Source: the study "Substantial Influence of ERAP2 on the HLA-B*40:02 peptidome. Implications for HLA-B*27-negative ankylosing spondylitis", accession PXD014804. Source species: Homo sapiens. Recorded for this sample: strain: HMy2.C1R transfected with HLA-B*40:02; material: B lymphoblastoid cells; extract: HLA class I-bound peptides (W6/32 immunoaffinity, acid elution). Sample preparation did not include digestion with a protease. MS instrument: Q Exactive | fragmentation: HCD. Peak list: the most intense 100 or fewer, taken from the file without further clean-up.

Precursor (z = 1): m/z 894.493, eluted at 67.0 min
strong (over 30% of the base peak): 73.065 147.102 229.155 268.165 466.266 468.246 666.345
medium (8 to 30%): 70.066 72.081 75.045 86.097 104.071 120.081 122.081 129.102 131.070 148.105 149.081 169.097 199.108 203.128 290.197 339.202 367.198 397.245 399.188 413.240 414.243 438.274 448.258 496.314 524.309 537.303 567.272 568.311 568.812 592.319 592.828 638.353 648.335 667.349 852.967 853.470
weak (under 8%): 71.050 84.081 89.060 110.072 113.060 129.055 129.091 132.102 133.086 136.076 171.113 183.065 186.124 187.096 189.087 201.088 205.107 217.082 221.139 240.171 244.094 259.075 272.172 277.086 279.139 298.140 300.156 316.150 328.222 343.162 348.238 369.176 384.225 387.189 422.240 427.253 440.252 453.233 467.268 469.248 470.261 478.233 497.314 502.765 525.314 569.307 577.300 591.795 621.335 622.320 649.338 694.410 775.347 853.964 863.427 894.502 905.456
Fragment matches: 132.102: y1 +L, 229.155: y2 +P, 328.222: y3 +V, 496.314: y5 +PA, 694.410: y7 +PT, 201.088: b2 +AE, 298.140: b3 +P, 399.188: b4 +T, 567.272: b6 +PA, 666.345: b7 +V, 478.233: b5-H2O, 648.335: b7-H2O, 638.353: a7, 268.165: internal PAV, 367.198: internal PTPA, 466.266: internal PTPAV, 70.066: imm P, 72.081: imm V, 86.097: imm L/I, 467.268: internal PTPAV+i, 497.314: y5+i, 649.338: b7-H2O+i, 667.349: b7+i
Peptide call: AEPTPAVPL (99%)
Mods: none
Chemical formula: C41H67N9O13
Monoisotopic mass: 893.4858 Da
Matched intensity: 35%
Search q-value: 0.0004
Observed mass: 893.486 Da